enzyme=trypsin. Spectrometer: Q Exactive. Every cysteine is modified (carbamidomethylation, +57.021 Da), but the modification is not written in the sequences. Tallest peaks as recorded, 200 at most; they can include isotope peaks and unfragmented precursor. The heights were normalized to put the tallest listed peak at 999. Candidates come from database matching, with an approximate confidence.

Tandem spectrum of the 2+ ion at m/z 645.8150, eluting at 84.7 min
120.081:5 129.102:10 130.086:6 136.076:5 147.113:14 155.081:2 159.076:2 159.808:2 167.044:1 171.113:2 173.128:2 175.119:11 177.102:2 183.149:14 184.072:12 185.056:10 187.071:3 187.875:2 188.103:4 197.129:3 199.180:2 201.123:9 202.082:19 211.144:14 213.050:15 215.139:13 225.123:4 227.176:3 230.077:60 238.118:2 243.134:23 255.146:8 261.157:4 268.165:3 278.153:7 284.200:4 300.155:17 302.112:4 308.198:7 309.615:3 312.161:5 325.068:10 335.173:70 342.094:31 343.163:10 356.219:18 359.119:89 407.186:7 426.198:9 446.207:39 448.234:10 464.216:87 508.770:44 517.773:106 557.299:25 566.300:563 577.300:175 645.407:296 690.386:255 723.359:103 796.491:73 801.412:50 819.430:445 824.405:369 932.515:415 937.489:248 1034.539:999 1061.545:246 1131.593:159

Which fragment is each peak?
147.113  y1 +K
278.153  y2 +M
335.173  y3 +G
464.216  y4 +E
577.300  y5 +I
690.386  y6 +I
819.430  y7 +E
932.515  y8 +L
1061.545  y9 +E
230.077  b2 +ND
359.119  b3 +E
129.102  y1-H2O
130.086  y1-NH3
446.207  y4-H2O
801.412  y7-H2O
213.050  b2-NH3
342.094  b3-NH3
202.082  a2
159.076  int(EG-CO)
187.071  int(EG)
199.180  int(II-CO)
215.139  int(EL-CO)
225.123  int(EL-H2O)
227.176  int(II)
243.134  int(EL)
300.155  int(IEG)
356.219  int(LEI)

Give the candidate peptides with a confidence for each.
NDELEIIEGMK (near certain)